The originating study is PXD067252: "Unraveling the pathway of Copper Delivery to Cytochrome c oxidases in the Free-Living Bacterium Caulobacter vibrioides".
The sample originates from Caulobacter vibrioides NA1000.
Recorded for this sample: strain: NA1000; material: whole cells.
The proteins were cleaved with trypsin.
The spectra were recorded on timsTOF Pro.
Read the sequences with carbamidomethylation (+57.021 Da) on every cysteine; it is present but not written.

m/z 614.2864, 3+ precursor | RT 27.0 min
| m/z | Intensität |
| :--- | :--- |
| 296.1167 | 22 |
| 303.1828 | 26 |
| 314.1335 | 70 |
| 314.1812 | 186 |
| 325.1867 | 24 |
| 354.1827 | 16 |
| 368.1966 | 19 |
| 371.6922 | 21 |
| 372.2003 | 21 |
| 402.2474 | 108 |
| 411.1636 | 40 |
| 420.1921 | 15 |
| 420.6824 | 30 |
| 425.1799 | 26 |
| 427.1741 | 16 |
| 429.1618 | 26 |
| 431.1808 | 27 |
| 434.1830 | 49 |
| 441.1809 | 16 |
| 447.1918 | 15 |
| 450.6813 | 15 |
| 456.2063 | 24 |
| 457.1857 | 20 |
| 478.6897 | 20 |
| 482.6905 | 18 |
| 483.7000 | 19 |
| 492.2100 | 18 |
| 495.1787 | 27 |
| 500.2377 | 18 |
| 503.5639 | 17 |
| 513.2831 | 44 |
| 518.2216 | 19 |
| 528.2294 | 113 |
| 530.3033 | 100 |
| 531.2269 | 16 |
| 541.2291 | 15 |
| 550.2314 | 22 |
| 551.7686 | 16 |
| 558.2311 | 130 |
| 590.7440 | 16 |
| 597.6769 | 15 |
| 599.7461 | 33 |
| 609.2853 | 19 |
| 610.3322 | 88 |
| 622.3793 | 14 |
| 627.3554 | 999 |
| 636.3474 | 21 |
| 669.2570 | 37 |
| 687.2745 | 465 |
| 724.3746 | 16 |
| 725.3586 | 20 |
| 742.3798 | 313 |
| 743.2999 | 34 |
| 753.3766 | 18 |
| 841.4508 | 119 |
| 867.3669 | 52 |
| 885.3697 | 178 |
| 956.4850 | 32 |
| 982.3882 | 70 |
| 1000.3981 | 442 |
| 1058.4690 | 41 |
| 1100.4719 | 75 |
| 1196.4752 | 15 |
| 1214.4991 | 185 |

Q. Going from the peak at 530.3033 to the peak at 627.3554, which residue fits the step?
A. A difference of 97.0521 is observed; it matches proline (P), residue mass 97.0528.

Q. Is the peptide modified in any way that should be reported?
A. No reportable modification.

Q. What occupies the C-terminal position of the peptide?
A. Arginine (R)

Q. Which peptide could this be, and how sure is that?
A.
1. TGDHFEPTDVDPQVQR | 99%

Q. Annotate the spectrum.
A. 627.3554 y(5) | 687.2745 b(6) | 1000.3981 b(9) | 742.3798 y(6) | 314.1812 y(5) 2+ | 1214.4991 b(11) | 885.3697 b(8) | 558.2311 b(5) | 841.4508 y(7) | 528.2294 int. PTDVD | 402.2474 y(3) | 530.3033 y(4) | 610.3322 y(5)-NH3 | 982.3882 b(9)-H2O | 314.1335 int. PTD | 867.3669 b(8)-H2O | 434.1830 b(8)-H2O 2+ | 513.2831 y(4)-NH3 | 411.1636 b(4) | 669.2570 b(6)-H2O | 956.4850 y(8) | 303.1828 y(2) | 325.1867 int. PQV | 550.2314 b(10) 2+ | 371.6922 y(6) 2+ | 725.3586 y(6)-NH3 | 457.1857 int. GDHF | 724.3746 y(6)-H2O | 1196.4752 b(11)-H2O | 541.2291 b(10)-H2O 2+

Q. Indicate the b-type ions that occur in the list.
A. b4, b5, b6, b8, b9, b10 and b11.

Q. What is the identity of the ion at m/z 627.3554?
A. The peak at m/z 627.3554 comes from y(5), that is, the last 5 residues (PQVQR), charge 1+.